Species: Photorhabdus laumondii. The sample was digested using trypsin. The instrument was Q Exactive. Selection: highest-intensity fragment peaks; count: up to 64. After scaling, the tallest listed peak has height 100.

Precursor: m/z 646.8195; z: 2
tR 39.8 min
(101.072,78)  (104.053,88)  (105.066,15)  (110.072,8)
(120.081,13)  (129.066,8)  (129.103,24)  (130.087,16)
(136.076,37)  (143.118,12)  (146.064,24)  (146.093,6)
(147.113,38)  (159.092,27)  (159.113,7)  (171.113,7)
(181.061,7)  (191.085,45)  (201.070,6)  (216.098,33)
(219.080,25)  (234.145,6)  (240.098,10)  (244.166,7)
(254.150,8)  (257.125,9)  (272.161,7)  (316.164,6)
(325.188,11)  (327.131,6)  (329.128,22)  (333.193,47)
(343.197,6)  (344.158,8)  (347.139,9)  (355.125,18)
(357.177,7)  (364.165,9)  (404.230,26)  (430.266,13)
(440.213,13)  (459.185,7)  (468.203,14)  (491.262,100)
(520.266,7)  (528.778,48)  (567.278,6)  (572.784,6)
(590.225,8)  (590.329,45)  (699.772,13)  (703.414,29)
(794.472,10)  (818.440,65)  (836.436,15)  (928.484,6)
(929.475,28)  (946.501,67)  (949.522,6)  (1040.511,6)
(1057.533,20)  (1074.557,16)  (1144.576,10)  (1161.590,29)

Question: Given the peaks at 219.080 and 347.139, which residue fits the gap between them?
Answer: The observed gap, 128.059, agrees with the residue mass of glutamine (Q), 128.059.

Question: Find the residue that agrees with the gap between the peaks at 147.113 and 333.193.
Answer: Peak-to-peak difference 186.080; matches tryptophan (W), residue mass 186.079.

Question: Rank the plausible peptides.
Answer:
#1 MSQQDLVSAWK (99%)

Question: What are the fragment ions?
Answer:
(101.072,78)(Q immonium)  (104.053,88)(M immonium)  (105.066,15)(n/a)  (110.072,8)(n/a)
(120.081,13)(n/a)  (129.066,8)(n/a)  (129.103,24)(y1-H2O+)  (130.087,16)(y1-NH3+)
(136.076,37)(n/a)  (143.118,12)(n/a)  (146.064,24)(n/a)  (146.093,6)(n/a)
(147.113,38)(y1+)  (159.092,27)(W immonium)  (159.113,7)(n/a)  (171.113,7)(n/a)
(181.061,7)(n/a)  (191.085,45)(a2+)  (201.070,6)(b2-H2O+)  (216.098,33)(internal SQ)
(219.080,25)(b2+)  (234.145,6)(n/a)  (240.098,10)(n/a)  (244.166,7)(n/a)
(254.150,8)(n/a)  (257.125,9)(internal QQ)  (272.161,7)(n/a)  (316.164,6)(y2-NH3+)
(325.188,11)(n/a)  (327.131,6)(n/a)  (329.128,22)(b3-H2O+)  (333.193,47)(y2+)
(343.197,6)(n/a)  (344.158,8)(internal SQQ)  (347.139,9)(b3+)  (355.125,18)(n/a)
(357.177,7)(internal QDL)  (364.165,9)(n/a)  (404.230,26)(y3+)  (430.266,13)(n/a)
(440.213,13)(n/a)  (459.185,7)(internal SQQD)  (468.203,14)(n/a)  (491.262,100)(y4+)
(520.266,7)(n/a)  (528.778,48)(y9-H2O++)  (567.278,6)(n/a)  (572.784,6)(y10-NH3++)
(590.225,8)(b5+)  (590.329,45)(y5+)  (699.772,13)(n/a)  (703.414,29)(y6+)
(794.472,10)(n/a)  (818.440,65)(y7+)  (836.436,15)(n/a)  (928.484,6)(y8-H2O+)
(929.475,28)(y8-NH3+)  (946.501,67)(y8+)  (949.522,6)(n/a)  (1040.511,6)(n/a)
(1057.533,20)(y9-NH3+)  (1074.557,16)(y9+)  (1144.576,10)(n/a)  (1161.590,29)(y10+)

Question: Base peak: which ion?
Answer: The ion at m/z 491.262 is y4+, corresponding to the last 4 residues (SAWK), charge 1+.